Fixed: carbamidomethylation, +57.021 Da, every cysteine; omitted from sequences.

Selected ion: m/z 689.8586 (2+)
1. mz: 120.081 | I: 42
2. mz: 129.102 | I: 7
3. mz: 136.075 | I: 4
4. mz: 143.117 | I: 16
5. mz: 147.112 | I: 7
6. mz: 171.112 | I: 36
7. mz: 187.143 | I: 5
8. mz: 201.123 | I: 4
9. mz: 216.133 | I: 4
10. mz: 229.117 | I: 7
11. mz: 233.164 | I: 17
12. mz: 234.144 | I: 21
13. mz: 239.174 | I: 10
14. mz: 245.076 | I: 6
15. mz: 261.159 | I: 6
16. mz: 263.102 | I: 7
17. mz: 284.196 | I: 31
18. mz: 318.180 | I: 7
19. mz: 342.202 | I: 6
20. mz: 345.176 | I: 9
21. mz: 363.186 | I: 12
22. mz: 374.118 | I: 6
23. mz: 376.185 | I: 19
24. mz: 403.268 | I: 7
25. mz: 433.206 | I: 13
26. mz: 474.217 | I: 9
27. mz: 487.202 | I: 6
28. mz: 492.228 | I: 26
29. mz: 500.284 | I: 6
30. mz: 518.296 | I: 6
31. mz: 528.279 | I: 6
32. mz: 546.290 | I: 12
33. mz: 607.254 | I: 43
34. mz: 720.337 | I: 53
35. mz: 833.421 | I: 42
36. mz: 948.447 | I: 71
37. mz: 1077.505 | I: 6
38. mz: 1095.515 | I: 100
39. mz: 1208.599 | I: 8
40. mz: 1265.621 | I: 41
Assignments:
147.11,y1 +K
234.14,y2 +S
363.19,y3 +E
492.23,y4 +E
607.25,y5 +D
720.34,y6 +L
833.42,y7 +I
948.45,y8 +D
1095.52,y9 +F
1208.60,y10 +I
1265.62,y11 +G
171.11,b2 +IG
284.20,b3 +I
546.29,b5 +FD
129.10,y1-H2O
216.13,y2-H2O
345.18,y3-H2O
474.22,y4-H2O
1077.51,y9-H2O
528.28,b5-H2O
143.12,a2
518.30,a5
201.12,int(DI-CO)
229.12,int(DI)
233.16,int(IF-CO)
245.08,int(DE)
261.16,int(IF)
263.10,int(FD)
318.18,int(GIF)
342.20,int(DIL)
374.12,int(DEE)
376.19,int(IFD)
433.21,int(GIFD)
487.20,int(LDEE)
120.08,imm F
Peptide call: IGIFDILDEESK 0.99
Modifications: none | Calculated monoisotopic mass: 1377.7028 Da | Precursor mass error: -0.1 ppm | Bond coverage: 11 of 11 | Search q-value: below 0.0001 | Precursor neutral mass: 1377.703 Da | Order not fixed by the main ion series: none

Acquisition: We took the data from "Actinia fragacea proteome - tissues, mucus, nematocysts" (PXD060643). The sample was sourced from Actinia fragacea. Proteome survey of the sea anemone Actinia fragacea, comparing the venomous nematocyst extract with four tissues (acrorhagi, tentacles, mesenteric filaments, column) and mucus secretion. Nematocysts were isolated from pooled tentacles of specimen batches, and tissues and mucus were dissected from three specimens, to catalogue toxins, antimicrobial peptides and other bioactive proteins. Sample details: material: nematocysts; extract: SDT buffer protein extract, trypsin digest. Proteolysis was carried out with trypsin. Recorded on Q Exactive HF.